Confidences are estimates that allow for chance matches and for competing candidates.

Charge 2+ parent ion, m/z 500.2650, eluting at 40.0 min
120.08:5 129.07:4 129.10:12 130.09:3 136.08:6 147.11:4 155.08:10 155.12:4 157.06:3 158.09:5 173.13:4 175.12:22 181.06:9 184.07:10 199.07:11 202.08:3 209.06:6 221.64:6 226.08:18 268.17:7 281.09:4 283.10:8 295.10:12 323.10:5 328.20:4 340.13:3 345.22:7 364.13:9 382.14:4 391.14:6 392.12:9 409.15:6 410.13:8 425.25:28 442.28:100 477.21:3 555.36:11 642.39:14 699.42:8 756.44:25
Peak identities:
internal PG: 155.08
y1-NH3: 158.09
y1: 175.12
internal GGS-H2O: 184.07
internal GGS: 202.08
b2-H2O: 226.08
internal IPG: 268.17
b3-H2O: 283.10
y3-NH3: 328.20
b4-H2O: 340.13
y3: 345.22
y4-NH3: 425.25
y4: 442.28
y5: 555.36
y6: 642.39
y7: 699.42
y8: 756.44
Proposed sequence: ENGGSIPGIR
Certainty: confident, 99%
Chemical formula: C41H70N14O15; Calculated monoisotopic mass: 998.5145 Da; Matched intensity: 66%; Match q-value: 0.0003; Source protein: Protein translocase subunit SecY (secY, Q73PL2); Protein positions: 340-349; Measured neutral mass: 998.515 Da; Stretches of unproven order: E1-N2, G8-I9

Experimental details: The sample was prepared from Treponema denticola ATCC 35405. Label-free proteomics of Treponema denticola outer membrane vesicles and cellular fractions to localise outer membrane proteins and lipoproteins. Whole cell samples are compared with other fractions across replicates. Experimental condition: strain: ATCC 35405. The peptides result from digestion with trypsin. Recorded with HCD fragmentation (instrument: Q Exactive).